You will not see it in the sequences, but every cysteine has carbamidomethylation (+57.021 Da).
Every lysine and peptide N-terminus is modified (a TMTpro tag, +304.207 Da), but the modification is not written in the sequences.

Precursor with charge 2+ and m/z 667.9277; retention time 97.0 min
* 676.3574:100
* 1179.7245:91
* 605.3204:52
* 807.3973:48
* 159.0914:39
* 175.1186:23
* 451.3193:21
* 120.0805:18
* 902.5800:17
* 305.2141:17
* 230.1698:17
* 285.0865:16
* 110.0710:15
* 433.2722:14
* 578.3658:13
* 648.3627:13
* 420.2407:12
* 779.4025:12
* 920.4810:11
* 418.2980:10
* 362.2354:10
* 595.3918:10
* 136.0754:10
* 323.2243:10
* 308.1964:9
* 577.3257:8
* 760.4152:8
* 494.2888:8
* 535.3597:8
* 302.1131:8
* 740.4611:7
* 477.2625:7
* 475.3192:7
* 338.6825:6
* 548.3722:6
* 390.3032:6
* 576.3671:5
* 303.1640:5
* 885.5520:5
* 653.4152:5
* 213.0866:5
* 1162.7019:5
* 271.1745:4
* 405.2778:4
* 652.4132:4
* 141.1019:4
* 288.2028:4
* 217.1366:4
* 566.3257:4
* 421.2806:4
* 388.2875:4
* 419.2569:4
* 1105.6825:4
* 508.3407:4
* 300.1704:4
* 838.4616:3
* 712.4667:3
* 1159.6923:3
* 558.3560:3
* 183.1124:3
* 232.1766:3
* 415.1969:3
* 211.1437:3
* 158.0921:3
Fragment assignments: 175.1186 (y1 +R); 288.2028 (y2 +L); 595.3918 (y5 +PPI); 902.5800 (y8 +PPL); 362.2354 (b1 +G); 433.2722 (b2 +A); 740.4611 (b5 +PPL); 158.0921 (y1-NH3); 271.1745 (y2-NH3); 578.3658 (y5-NH3); 885.5520 (y8-NH3); 405.2778 (a2); 712.4667 (a5); 305.2141 (intact tag)
Proposed sequence: GAPPLPPILR
Probability: 0.90
Calculated mass: 1333.8406 Da | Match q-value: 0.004 | Source protein: WAS/WASL-interacting protein family member 2 (Wipf2, Q6PEV3) | Position in protein: 431-440 | Measured neutral mass: 1333.841 Da | Stretches of unproven order: P3-L5, P6-I8

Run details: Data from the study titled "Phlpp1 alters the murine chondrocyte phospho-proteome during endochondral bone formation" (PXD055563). Origin (species): Mus musculus. Peptides were generated by digestion with trypsin. Data acquired on Orbitrap Fusion Lumos.